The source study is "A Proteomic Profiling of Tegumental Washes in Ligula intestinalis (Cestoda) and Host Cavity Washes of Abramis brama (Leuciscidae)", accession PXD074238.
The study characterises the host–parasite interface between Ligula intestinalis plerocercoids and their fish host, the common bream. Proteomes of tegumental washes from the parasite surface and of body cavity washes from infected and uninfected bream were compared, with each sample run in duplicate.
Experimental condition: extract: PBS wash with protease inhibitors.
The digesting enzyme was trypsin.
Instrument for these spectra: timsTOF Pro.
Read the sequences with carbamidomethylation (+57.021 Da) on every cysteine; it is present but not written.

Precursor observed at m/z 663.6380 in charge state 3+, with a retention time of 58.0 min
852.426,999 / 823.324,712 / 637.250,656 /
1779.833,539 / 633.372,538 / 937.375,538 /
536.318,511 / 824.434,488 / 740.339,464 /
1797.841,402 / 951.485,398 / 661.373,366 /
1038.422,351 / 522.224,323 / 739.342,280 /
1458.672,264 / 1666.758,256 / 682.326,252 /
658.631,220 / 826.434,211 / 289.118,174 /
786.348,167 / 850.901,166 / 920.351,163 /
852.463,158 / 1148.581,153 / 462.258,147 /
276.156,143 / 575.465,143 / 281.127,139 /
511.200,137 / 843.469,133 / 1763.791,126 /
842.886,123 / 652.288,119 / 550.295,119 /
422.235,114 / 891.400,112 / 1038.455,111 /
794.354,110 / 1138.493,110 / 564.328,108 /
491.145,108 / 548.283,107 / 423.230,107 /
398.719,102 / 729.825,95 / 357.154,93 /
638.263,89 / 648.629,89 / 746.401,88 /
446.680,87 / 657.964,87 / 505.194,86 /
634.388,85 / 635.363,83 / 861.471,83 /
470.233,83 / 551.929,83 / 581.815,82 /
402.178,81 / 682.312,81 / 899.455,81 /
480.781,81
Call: (+27.99)-YPIEHGIITNWDDMEK - moderate, 75% or anything else - very low, 25%
What each peak is:
852.426,999 "none" / 823.324,712 "y6" / 637.250,656 "y5" /
1779.833,539 "y15-H2O" / 633.372,538 "none" / 937.375,538 "y7" /
536.318,511 "none" / 824.434,488 "none" / 740.339,464 "none" /
1797.841,402 "y15" / 951.485,398 "b8" / 661.373,366 "none" /
1038.422,351 "y8" / 522.224,323 "y4" / 739.342,280 "none" /
1458.672,264 "y12" / 1666.758,256 "none" / 682.326,252 "none" /
658.631,220 "none" / 826.434,211 "none" / 289.118,174 "b2" /
786.348,167 "none" / 850.901,166 "y14^2" / 920.351,163 "y7-NH3" /
852.463,158 "none" / 1148.581,153 "b10-H2O" / 462.258,147 "none" /
276.156,143 "y2" / 575.465,143 "none" / 281.127,139 "none" /
511.200,137 "y8-NH3^2" / 843.469,133 "none" / 1763.791,126 "none" /
842.886,123 "none" / 652.288,119 "none" / 550.295,119 "none" /
422.235,114 "none" / 891.400,112 "none" / 1038.455,111 "none" /
794.354,110 "y13^2" / 1138.493,110 "none" / 564.328,108 "none" /
491.145,108 "DDME internal" / 548.283,107 "none" / 423.230,107 "none" /
398.719,102 "none" / 729.825,95 "y12^2" / 357.154,93 "none" /
638.263,89 "none" / 648.629,89 "none" / 746.401,88 "none" /
446.680,87 "none" / 657.964,87 "p-NH3^3" / 505.194,86 "y4-NH3" /
634.388,85 "none" / 635.363,83 "none" / 861.471,83 "none" /
470.233,83 "none" / 551.929,83 "none" / 581.815,82 "none" /
402.178,81 "TNW internal" / 682.312,81 "none" / 899.455,81 "none" /
480.781,81 "none"